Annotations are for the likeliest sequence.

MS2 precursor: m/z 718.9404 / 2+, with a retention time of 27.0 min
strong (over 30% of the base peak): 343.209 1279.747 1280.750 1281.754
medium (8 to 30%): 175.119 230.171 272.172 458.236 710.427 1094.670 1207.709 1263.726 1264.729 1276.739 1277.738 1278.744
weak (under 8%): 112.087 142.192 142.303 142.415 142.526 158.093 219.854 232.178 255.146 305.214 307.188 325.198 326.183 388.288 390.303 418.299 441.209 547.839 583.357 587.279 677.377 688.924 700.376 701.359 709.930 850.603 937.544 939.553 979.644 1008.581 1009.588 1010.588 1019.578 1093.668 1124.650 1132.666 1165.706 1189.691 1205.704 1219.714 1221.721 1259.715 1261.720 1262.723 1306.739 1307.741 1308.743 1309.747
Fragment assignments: 175.119 = y1; 272.172 = y2; 343.209 = y3; 458.236 = y4; 587.279 = y5; 1019.578 = y6; 418.299 = b1; 850.603 = b2; 979.644 = b3; 1094.670 = b4; 547.839 = b4^2+; 1165.706 = b5; 583.357 = b5^2+; 158.093 = y1-NH3; 255.146 = y2-NH3; 325.198 = y3-H2O; 326.183 = y3-NH3; 441.209 = y4-NH3; 390.303 = a1; 709.930 = precursor-H2O^2+; 710.427 = precursor-NH3^2+; 677.377 = int. K(tmtpro)ED; 112.087 = immonium R-NH3; 305.214 = whole tag
Assignment: (tmtpro)-IK(tmtpro)EDAPR
Match probability: 99%
Other candidates: nothing close
Monoisotopic mass: 1435.8644 Da; Error: +1.3 ppm; Bond coverage: 6 of 6; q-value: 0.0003; Precursor neutral mass: 1435.866 Da; Order not shown by the fragments: none

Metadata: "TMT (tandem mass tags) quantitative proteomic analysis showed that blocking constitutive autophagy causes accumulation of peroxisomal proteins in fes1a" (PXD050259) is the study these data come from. Derived from Arabidopsis thaliana. The digesting enzyme was trypsin. For these measurements the instrument was Q Exactive HF and fragmentation was done by HCD.